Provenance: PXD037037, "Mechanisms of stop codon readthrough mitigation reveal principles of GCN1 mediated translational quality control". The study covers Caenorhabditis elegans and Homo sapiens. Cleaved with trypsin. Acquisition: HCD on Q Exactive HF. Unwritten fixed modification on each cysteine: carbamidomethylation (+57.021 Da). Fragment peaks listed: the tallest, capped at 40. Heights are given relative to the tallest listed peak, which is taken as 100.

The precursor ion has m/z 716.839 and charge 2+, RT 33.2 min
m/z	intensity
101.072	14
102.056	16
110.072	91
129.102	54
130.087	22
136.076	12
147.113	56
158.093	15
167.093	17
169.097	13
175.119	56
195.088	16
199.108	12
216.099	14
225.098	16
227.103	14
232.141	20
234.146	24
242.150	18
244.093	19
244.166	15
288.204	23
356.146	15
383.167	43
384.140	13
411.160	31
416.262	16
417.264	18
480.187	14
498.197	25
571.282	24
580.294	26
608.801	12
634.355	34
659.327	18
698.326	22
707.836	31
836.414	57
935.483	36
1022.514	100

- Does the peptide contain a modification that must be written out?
  No, none.

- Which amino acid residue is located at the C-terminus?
  R, arginine.

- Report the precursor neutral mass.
  Multiplying (m/z − 1.00728) by 2 gives a neutral mass of 1431.663 Da.

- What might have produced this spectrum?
  DTGHSVSDATISSR
How sure: 0.99

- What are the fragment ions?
  175.119 y(1); 634.355 y(6); 836.414 y(8); 935.483 y(9); 1022.514 y(10); 580.294 y(11)^2; 608.801 y(12)^2; 659.327 y(13)^2; 411.160 b(4); 498.197 b(5); 158.093 y(1)-NH3; 571.282 y(11)-H2O^2; 480.187 b(5)-H2O; 383.167 a(4); 707.836 prec-H2O^2; 167.093 int. GH-CO; 195.088 int. GH; 225.098 int. HS; 110.072 H immonium

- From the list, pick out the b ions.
  b4 and b5.